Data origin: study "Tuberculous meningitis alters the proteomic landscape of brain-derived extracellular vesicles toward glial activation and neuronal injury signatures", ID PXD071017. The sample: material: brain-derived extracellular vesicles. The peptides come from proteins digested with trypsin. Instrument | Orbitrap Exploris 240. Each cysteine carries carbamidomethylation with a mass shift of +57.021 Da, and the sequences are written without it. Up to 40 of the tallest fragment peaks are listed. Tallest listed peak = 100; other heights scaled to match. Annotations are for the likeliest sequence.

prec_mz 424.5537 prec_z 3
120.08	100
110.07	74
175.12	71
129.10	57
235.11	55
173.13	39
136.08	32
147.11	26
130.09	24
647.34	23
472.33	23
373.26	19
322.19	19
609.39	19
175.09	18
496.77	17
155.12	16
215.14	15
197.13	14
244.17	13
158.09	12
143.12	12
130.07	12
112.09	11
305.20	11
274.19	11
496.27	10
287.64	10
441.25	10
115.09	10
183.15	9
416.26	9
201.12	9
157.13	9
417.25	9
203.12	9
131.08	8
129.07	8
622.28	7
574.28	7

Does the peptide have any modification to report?
No reportable modification.

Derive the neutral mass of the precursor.
The expression (m/z − 1.00728) × 3 evaluates to 1270.639 Da.

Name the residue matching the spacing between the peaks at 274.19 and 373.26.
A gap of 99.07 fits valine (V), residue mass 99.07.

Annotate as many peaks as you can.
175.12 -> y1 +R | 274.19 -> y2 +V | 373.26 -> y3 +V | 472.33 -> y4 +V | 609.39 -> y5 +H | 305.20 -> y5^2 | 441.25 -> y8^2 +SGQ | 158.09 -> y1-NH3 | 496.27 -> y9-H2O^2 | 496.77 -> y9-NH3^2 | 235.11 -> a2 | 110.07 -> imm(H) | 112.09 -> imm(R-NH3) | 120.08 -> imm(F)

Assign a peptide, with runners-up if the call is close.
DFQSGQHVVVR
Chance of being right: 0.99

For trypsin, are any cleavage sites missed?
Missed cleavages: none.

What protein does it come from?
Vesicle-fusing ATPase (NSF, A0A5F9C4Z2), residues 86 to 96.